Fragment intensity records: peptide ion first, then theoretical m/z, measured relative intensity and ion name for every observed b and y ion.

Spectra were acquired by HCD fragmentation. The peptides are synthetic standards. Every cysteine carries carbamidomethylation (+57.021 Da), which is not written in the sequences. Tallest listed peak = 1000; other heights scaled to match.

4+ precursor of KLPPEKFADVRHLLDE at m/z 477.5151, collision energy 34
1067.5480  77 = y9
840.4978  173 = b7
784.9070  115 = y13²⁺
782.4155  38 = y6
766.4408  58 = b13²⁺
709.8988  135 = b12²⁺
671.8593  38 = y11²⁺
641.3693  58 = b11²⁺
607.8118  115 = y10²⁺
565.3344  38 = b5
555.9580  173 = y14³⁺
534.2776  173 = y9²⁺
523.6071  38 = y13³⁺
513.7845  58 = b9²⁺
511.2963  58 = b13³⁺
473.6016  77 = b12³⁺
441.2456  365 = y7²⁺
420.7525  288 = b7²⁺
376.1714  58 = y3
339.2391  77 = b3
263.0874  885 = y2
242.1863  250 = b2
148.0604  1000 = y1

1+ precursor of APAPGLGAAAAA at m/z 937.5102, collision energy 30
866.4730  90 = y11
848.4625  170 = b11
777.4254  290 = b10
769.4203  70 = y10
706.3882  330 = b9
698.3832  1000 = y9
635.3511  270 = b8
564.3140  150 = b7
544.3090  40 = y7
507.2926  240 = b6
394.2085  40 = b5
240.1343  50 = b3
169.0972  60 = b2

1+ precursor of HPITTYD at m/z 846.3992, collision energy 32
713.3617  70 = b6
709.3403  240 = y6
550.2984  50 = b5
499.2035  50 = y4
449.2507  90 = b4
398.1558  30 = y3
348.2030  250 = b3
297.1081  160 = y2
235.1190  1000 = b2

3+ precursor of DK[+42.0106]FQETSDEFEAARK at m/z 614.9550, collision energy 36
1282.5909  480 = y11
1153.5483  560 = y10
1052.5007  540 = y9
965.4687  330 = y8
850.4418  480 = y7
779.3626  120 = y13²⁺
721.3992  740 = y6
705.8284  80 = y12²⁺
690.3093  60 = b5
641.7991  140 = y11²⁺
577.2778  140 = y10²⁺
574.3307  640 = y5
561.2667  30 = b4
526.7540  80 = y9²⁺
483.2380  30 = y8²⁺
445.2881  640 = y4
433.2082  280 = b3
425.7245  30 = y7²⁺
374.2510  180 = y3
361.2032  90 = y6²⁺
303.2139  100 = y2
286.1397  1000 = b2
147.1128  70 = y1

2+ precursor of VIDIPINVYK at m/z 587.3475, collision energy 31
961.5353  840 = y8
733.4243  980 = y6
636.3715  30 = y5
523.2875  160 = y4
441.2708  50 = b4
409.2445  50 = y3
367.2158  260 = y6²⁺
328.1867  50 = b3
310.1761  60 = y2
213.1598  1000 = b2
147.1128  150 = y1

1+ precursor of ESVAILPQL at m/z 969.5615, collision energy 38
500.2715  70 = b5
470.2973  100 = y4
387.1874  760 = b4
357.2133  1000 = y3
316.1503  640 = b3
260.1605  290 = y2
217.0819  140 = b2
132.1019  20 = y1

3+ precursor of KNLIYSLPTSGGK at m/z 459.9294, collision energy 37
746.4043  30 = y8
719.4086  130 = b6
659.3723  40 = y7
632.3766  80 = b5
546.2882  1000 = y6
469.3133  180 = b4
449.2354  420 = y5
356.2292  110 = b3
348.1878  500 = y4
273.6477  260 = y6²⁺
261.1557  220 = y3
243.1452  60 = b2
204.1343  130 = y2
147.1128  100 = y1

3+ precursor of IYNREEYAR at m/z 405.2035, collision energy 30
667.3046  20 = y5
550.7596  1000 = y8²⁺
538.2620  20 = y4
469.2279  360 = y7²⁺
412.2065  20 = y6²⁺
409.2194  40 = y3
246.1561  10 = y2
175.1190  80 = y1

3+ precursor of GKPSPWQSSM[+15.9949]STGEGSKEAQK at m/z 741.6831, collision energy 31
1570.7013  90 = y15
1268.5787  90 = y12
1121.5433  250 = y11
1034.5112  230 = y10
1019.4628  880 = y19²⁺
970.9363  220 = y18²⁺
955.4632  100 = b9
939.4203  150 = b18²⁺
933.4636  690 = y9
927.4203  1000 = y17²⁺
878.8940  120 = y16²⁺
876.4421  190 = y8
785.8543  180 = y15²⁺
747.3995  520 = y7
721.8250  470 = y14²⁺
674.3035  160 = b13²⁺
653.3406  120 = b6
634.7930  90 = y12²⁺
561.2753  130 = y11²⁺
517.7593  100 = y10²⁺
475.2511  160 = y4
467.2354  230 = y9²⁺
374.2034  180 = y7²⁺
370.2085  210 = b4
346.2085  230 = y3
275.1714  120 = y2
186.1237  880 = b2
147.1128  280 = y1

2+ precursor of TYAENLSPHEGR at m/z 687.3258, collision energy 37
1272.5967  20 = y11
1109.5334  620 = y10
1038.4963  360 = y9
909.4537  550 = y8
795.4108  370 = y7
779.3570  10 = b7
692.3250  40 = b6
682.3267  970 = y6
595.2947  1000 = y5
555.2703  20 = y10²⁺
498.2419  110 = y4
465.1980  40 = b4
398.2090  10 = y7²⁺
361.1830  140 = y3
341.6670  20 = y6²⁺
336.1554  250 = b3
265.1183  710 = b2
232.1404  330 = y2
175.1190  90 = y1

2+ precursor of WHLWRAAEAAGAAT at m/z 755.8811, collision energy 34
1391.6968  10 = b13
1324.6757  20 = y13
1320.6597  90 = b12
1249.6226  170 = b11
1192.6011  60 = b10
1187.6167  290 = y12
1121.5640  100 = b9
1074.5327  150 = y11
1050.5269  160 = b8
921.4842  40 = b7
888.4534  40 = y10
850.4471  20 = b6
779.4100  50 = b5
696.3520  40 = b13²⁺
660.8334  190 = b12²⁺
625.3149  650 = b11²⁺
623.3089  10 = b4
596.8041  250 = b10²⁺
561.2856  450 = b9²⁺
525.7670  360 = b8²⁺
461.2354  70 = y6
437.2296  300 = b3
324.1455  1000 = b2
319.1612  10 = y4
191.1026  220 = y2
120.0655  210 = y1

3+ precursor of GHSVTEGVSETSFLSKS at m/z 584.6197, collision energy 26
1084.4906  40 = b11
985.4836  590 = y9
983.4429  80 = b10
898.4517  220 = y8
854.4003  100 = b9
769.4091  620 = y7
767.3682  680 = b8
668.2998  1000 = b7
611.2784  140 = b6
586.2650  60 = b12²⁺
581.3293  260 = y5
542.7489  90 = b11²⁺
493.2455  110 = y9²⁺
492.2251  50 = b10²⁺
482.2358  80 = b5
434.2609  220 = y4
427.7038  150 = b9²⁺
385.2082  50 = y7²⁺
384.1878  160 = b8²⁺
381.1881  60 = b4
334.6536  110 = b7²⁺
321.1768  280 = y3
282.1197  50 = b3
234.1448  200 = y2
195.0876  150 = b2
106.0499  140 = y1